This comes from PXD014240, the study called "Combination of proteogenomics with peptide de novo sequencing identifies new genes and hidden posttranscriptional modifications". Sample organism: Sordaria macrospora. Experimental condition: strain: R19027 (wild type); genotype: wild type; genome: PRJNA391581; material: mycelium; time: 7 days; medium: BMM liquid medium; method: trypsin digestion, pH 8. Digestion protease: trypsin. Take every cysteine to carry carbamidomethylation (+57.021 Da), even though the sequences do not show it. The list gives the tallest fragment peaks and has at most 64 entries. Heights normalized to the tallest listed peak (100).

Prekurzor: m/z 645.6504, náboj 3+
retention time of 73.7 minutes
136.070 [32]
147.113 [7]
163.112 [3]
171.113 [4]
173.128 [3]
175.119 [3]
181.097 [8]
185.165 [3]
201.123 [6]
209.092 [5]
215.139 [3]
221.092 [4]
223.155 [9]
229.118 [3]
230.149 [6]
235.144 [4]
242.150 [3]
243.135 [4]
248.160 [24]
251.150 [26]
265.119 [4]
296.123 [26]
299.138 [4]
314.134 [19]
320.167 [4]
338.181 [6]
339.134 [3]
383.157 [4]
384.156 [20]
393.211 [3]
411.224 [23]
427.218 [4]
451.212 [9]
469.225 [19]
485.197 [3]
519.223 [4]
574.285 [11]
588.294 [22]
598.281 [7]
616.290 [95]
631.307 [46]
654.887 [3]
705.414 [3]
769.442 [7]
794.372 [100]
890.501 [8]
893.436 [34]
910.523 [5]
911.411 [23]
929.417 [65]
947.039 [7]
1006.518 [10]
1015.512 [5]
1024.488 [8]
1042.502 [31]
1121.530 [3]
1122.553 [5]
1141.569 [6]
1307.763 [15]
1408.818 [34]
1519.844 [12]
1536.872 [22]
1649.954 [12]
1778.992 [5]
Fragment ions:
y1 +K	147.113
y2 +T	248.160
y3 +Y	411.224
y4 +Y	574.285
y5 +G	631.307
y6 +Y	794.372
y7 +V	893.436
y8 +L	1006.518
b2 +HL	251.150
b3 +S	338.181
b4 +M	469.225
b5 +F	616.290
b8 +PTD	929.417
b9 +L	1042.502
b10 +V	1141.569
y2-H2O	230.149
y3-H2O	393.211
b4-H2O	451.212
b5-H2O	598.281
b8-H2O	911.411
b9-H2O	1024.488
a2	223.155
a5	588.294
internal-LS-CO	173.128
internal-LS	201.123
internal-YG	221.092
internal-DL	229.118
internal-YT	265.119
internal-PTD-H2O	296.123
internal-PTD	314.134
internal-YGY	384.156
internal-PTDL	427.218
Possible peptides:
#1 HLSMFPTDLVYGYYTK, probability 99%
Chemical formula: C92H131N19O25S; Intensity explained: 74%; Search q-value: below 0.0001; Protein: Acetyl-CoA hydrolase (SMACR_09176, A0A8S8ZFY2)